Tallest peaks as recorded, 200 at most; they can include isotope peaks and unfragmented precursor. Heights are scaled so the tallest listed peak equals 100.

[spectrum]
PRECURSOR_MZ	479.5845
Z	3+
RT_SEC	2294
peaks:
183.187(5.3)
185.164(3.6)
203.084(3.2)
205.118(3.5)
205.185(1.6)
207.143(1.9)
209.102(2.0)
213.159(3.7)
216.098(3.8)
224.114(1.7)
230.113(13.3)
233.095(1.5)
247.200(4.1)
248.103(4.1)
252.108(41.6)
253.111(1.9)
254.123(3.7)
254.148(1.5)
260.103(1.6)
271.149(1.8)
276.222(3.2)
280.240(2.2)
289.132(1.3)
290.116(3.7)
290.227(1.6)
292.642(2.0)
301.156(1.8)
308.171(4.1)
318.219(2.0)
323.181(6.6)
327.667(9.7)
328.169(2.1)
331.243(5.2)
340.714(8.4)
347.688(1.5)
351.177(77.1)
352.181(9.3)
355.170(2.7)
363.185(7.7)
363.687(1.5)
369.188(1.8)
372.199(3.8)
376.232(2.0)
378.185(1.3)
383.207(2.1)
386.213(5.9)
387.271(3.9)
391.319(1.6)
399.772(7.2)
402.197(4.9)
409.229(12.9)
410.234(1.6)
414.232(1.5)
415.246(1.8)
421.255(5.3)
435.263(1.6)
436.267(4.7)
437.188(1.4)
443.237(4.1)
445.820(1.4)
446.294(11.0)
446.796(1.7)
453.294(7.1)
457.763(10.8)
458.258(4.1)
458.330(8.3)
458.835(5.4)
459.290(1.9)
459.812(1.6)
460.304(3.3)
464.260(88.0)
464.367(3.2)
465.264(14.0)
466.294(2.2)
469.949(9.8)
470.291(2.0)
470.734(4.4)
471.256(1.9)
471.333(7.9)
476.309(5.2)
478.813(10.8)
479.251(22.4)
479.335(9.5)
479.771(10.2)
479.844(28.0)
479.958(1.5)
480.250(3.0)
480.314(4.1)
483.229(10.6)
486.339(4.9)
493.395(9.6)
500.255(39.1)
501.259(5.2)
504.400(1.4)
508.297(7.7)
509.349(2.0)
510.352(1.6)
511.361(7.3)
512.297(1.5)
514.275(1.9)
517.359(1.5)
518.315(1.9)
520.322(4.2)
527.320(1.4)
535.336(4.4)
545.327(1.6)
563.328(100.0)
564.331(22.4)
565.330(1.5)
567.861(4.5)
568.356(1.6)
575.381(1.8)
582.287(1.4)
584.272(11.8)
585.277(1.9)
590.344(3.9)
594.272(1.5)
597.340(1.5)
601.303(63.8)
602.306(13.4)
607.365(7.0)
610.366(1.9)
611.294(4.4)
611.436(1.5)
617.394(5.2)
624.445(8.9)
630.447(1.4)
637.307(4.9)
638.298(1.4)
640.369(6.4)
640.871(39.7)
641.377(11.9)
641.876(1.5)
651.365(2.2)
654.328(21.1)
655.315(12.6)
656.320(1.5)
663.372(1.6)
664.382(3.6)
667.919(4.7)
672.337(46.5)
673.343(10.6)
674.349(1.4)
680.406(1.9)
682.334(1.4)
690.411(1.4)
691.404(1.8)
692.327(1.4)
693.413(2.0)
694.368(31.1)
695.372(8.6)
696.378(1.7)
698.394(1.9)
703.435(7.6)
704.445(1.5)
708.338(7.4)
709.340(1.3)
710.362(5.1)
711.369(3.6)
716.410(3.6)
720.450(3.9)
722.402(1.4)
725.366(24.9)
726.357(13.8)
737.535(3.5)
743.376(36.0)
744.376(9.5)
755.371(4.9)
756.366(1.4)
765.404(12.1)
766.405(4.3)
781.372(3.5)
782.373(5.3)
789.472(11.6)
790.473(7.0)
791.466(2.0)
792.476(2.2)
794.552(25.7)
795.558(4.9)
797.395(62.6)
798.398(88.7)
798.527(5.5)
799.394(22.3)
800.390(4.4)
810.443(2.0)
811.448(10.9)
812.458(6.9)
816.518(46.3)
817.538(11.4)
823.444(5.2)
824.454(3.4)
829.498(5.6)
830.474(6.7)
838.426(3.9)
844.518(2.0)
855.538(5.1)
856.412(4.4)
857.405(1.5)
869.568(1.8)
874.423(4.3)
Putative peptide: [Carbamyl]-AHVIVMAATNRPN (prob. 99%)
Elemental formula: C60H101N21O18S; Monoisotopic mass: 1435.7354 Da; Error: -2.6 ppm; Matched intensity: 49%; Bonds covered: 10 of 12; Protein match: Transitional endoplasmic reticulum ATPase (VCP, P55072); Taxon: Homo sapiens; Neutral mass: 1435.732 Da; Order not fixed by the main ion series: A1-H2, P12-N13
Annotated peaks: int. VI-CO (185.164); int. MA (203.084); int. VI (213.159); int. TN (216.098); a2 (224.114); y2 (230.113); b2 (252.108); b2 M+1 (253.111); int. NR (271.149); y5-NH3^2+ (292.642); y5^2+ (301.156); a3 (323.181); y6-H2O^2+ (327.667); y6-H2O^2+ M+1 (328.169); b6^2+ (347.688); b3 (351.177); b3 M+1 (352.181); y7-H2O^2+ (363.185); y7-H2O^2+ M+1 (363.687); y3-NH3 (369.188); int. TNR (372.199); b7^2+ (383.207); y3 (386.213); a4 (436.267); int. ATNR (443.237); b4 (464.260); b4 M+1 (465.264); y4-NH3 (483.229); y4 (500.255); y4 M+1 (501.259); a5 (535.336); b5 (563.328); b5 M+1 (564.331); b5 M+2 (565.330); y5-NH3 (584.272); y5-NH3 M+1 (585.277); y5 (601.303); y5 M+1 (602.306); y6-H2O (654.328); y6-NH3 (655.315); y6-NH3 M+1 (656.320); y6 (672.337); y6 M+1 (673.343); y6 M+2 (674.349); b6 (694.368); b6 M+1 (695.372); b6 M+2 (696.378); y7-H2O (725.366); y7-NH3 (726.357); y7 (743.376); y7 M+1 (744.376); b7 (765.404); b7 M+1 (766.405); y8-H2O (856.412); y8 (874.423)

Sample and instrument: The sample under study is from Homo sapiens. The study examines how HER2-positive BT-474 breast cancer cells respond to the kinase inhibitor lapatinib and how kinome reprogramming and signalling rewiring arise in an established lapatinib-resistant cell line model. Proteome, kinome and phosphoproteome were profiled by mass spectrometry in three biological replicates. The method of fragmentation was HCD.